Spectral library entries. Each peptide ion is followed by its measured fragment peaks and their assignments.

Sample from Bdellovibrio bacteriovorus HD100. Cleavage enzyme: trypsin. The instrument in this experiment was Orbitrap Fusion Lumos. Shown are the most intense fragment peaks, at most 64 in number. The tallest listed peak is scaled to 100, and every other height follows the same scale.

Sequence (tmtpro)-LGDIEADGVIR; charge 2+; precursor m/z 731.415
175.118	20 "y1"
226.812	36
226.828	68
230.169	12
271.175	14 "y2-17"
288.202	28 "y2"
305.213	14 "tag ion"
390.302	11 "a1"
404.281	8
418.297	22 "b1"
420.239	7
433.272	10
439.737	9
443.244	6
448.741	5
451.319	12
475.318	6 "b2"
477.024	6
508.339	10
541.341	5
546.300	6
547.314	27
561.293	9
564.455	4
567.279	6
582.286	5
590.346	46 "b3"
623.367	9
632.402	19
660.396	35
703.432	34 "b4"
709.397	6
722.407	14 "p-18^2"
742.369	9 "y7-17"
745.352	7
759.393	22 "y7"
809.432	7
872.480	100 "y8"
878.462	7
964.381	4
987.505	6 "y9"
1044.526	24 "y10"
1157.616	9
1174.624	15 "b9"
1232.650	11
1286.661	9
1287.686	5
1288.684	6
1289.686	9
1290.672	7
1300.680	19
1302.689	7
1304.691	86
1306.703	79
1308.682	5
1335.698	6
1468.187	5
Posterior probability: 99%

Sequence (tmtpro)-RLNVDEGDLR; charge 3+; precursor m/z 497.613
175.119	16 "y1"
226.813	9
226.829	16
230.170	3
253.787	2
258.614	2
260.753	2
271.176	6 "y2-17"
283.154	2
288.203	100 "y2"
300.180	2
305.216	4 "tag ion"
322.241	2
323.224	3
418.297	3
444.289	8
451.321	3
451.772	15 "b5^2"
460.249	5 "y4"
502.295	3
516.294	5 "b6^2"
544.804	5 "b7^2"
553.318	2
557.373	3 "b2-17"
566.326	5
571.284	3 "y5-18"
589.294	15 "y5"
602.318	64 "b8^2"
665.347	18
667.350	17
667.960	8
668.458	9
671.417	8 "b3-17"
704.323	7 "y6"
741.403	4
745.415	3
770.396	2
803.388	4 "y7"
806.557	2
917.439	4 "y8"
1030.514	4 "y9"
1042.490	15
1044.495	9
1046.499	15
1179.791	3
Posterior probability: 99%

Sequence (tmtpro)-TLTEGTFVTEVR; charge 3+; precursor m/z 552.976
120.081	52 "Imm-F"
175.119	17 "y1"
219.149	12
226.822	70
231.098	14 "int TE"
239.094	20
241.092	10
241.118	9
257.161	10 "y2-17"
274.187	63 "y2"
299.061	18
300.062	23
301.695	16
302.061	6
355.071	23
356.070	40
360.029	6
362.236	10
366.216	20
372.120	5
388.251	11
403.229	19 "y3"
406.262	72 "b1"
431.251	5
445.251	6
451.319	14
477.046	5
487.252	8 "y4-17"
491.350	9 "a2"
495.782	8
496.771	4
501.335	9 "b2-18"
504.276	100 "y4"
504.787	20
508.342	5
519.345	68 "b2"
559.314	4
576.365	6
585.335	6 "y5-18"
592.401	5 "a3"
602.382	38 "b3-18"
603.344	97 "y5"
605.318	7
620.392	62 "b3"
623.370	11
721.441	8 "a4"
731.423	7 "b4-18"
745.373	7
749.434	36 "b4"
750.412	52 "y6"
769.420	5
806.454	26 "b5"
851.462	15 "y7"
879.508	6 "a6"
889.492	33 "b6-18"
890.477	15 "y8-18"
902.449	6
907.505	17 "b6"
908.484	29 "y8"
1019.514	8 "y9-18"
1037.521	8 "y9"
1120.554	7 "y10-18"
1155.889	7
1439.891	5
Posterior probability: 99%

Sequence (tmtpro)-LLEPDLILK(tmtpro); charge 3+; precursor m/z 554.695
199.180	6 "int LI-28"
213.087	25 "int PD"
226.819	17
226.834	2
227.175	2 "int LI"
230.170	3
233.180	2
280.166	3
282.706	2 "y2^2"
298.176	4
305.214	5 "tag ion"
324.119	3
326.171	10 "int PDL"
330.717	1
379.243	1
388.287	2
390.303	4 "a1"
393.250	2
406.261	2
411.260	1
417.296	2
418.298	25 "b1"
434.294	2 "y1-17"
450.318	3
451.319	70 "y1"
461.303	2
505.332	4
530.379	1
531.382	26 "b2"
563.401	5
564.403	100 "y2"
632.429	6 "a3"
642.415	1 "b3-18"
659.420	3
660.424	84 "b3"
677.487	15 "y3"
745.597	1
774.499	1
790.576	2 "y4"
800.523	1
854.492	6 "b5-18"
871.503	4
872.504	97 "b5"
905.602	1 "y5"
957.594	6 "a6"
984.588	2
985.588	30 "b6"
1098.674	3 "b7"
1537.086	1
Posterior probability: 99%